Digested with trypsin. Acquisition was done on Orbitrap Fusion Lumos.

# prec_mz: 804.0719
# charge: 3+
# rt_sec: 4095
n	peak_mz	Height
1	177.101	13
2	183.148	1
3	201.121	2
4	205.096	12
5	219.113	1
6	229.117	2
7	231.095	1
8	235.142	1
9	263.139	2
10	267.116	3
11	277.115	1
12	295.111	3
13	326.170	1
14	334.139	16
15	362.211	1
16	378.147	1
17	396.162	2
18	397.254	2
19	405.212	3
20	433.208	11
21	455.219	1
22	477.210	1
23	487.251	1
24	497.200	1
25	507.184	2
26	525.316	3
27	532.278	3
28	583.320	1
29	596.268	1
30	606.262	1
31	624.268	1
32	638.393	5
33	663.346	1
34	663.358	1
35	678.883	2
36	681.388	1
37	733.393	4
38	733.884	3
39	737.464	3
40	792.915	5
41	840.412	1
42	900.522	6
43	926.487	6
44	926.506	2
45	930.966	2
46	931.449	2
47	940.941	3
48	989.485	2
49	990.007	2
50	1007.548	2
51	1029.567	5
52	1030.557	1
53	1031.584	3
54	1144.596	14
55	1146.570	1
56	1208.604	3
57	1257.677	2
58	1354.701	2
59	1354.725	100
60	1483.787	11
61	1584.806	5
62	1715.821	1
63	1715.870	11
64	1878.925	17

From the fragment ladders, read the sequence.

The precursor ion at m/z 804.0719 carries charge 3+, so its neutral mass is 2409.194 Da.

y ions: C-terminus first, starting mass water plus a proton (19.018):
y? 397.254: +378.236 = unidentified residues
y? 525.316: +128.062 = Q
y? 638.393: +113.077 = L/I
y? 737.464: +99.071 = V
y? 900.522: +163.058 = Y
y? 1029.567: +129.045 = E
y? 1144.596: +115.029 = D
y? 1257.677: +113.081 = L/I
y? 1354.725: +97.048 = P
y? 1483.787: +129.062 = E
y? 1715.870: +232.083 = a gap consistent with M + T
y? 1878.925: +163.055 = Y
Subtracting the last y ion from MH+: 531.28 = unidentified residues

b ladder from the N-terminus, baseline proton = 1.007:
b2 205.096: +204.089 = a gap consistent with F + G
b3 334.139: +129.043 = E
b4 433.208: +99.069 = V
b5 532.278: +99.070 = V

Result: [gap 204.089]EVVY[gap 232.083]EPLDEYVLQ[gap 378.236], incomplete where a mass is shown. Leu and Ile weigh the same, so both are written L.

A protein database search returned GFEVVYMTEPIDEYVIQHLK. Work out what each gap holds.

- GF: calculated 204.090, observed 204.089
- MT: calculated 232.088, observed 232.083
- HLK: calculated 378.238, observed 378.236
The whole peptide comes to 2409.193 Da, against 2409.194 measured.

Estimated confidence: 0.99
Interpreted peaks:
a2: 177.101
int EV-CO: 201.121
b2: 205.096
int EV: 229.117
int TE: 231.095
int VY-CO: 235.142
int VY: 263.139
int YM-CO: 267.116
int FE: 277.115
int YM: 295.111
int PID: 326.170
b3: 334.139
y3: 397.254
a4: 405.212
b4: 433.208
y4: 525.316
b5: 532.278
y5: 638.393
y12-H2O++: 733.393
y12-NH3++: 733.884
y6: 737.464
y13++: 792.915
y7: 900.522
y15-H2O++: 930.966
y15-NH3++: 931.449
y16++: 989.485
y8: 1029.567
y9: 1144.596
y10: 1257.677
y11: 1354.725
y12: 1483.787
y13: 1584.806
y14: 1715.870
y15: 1878.925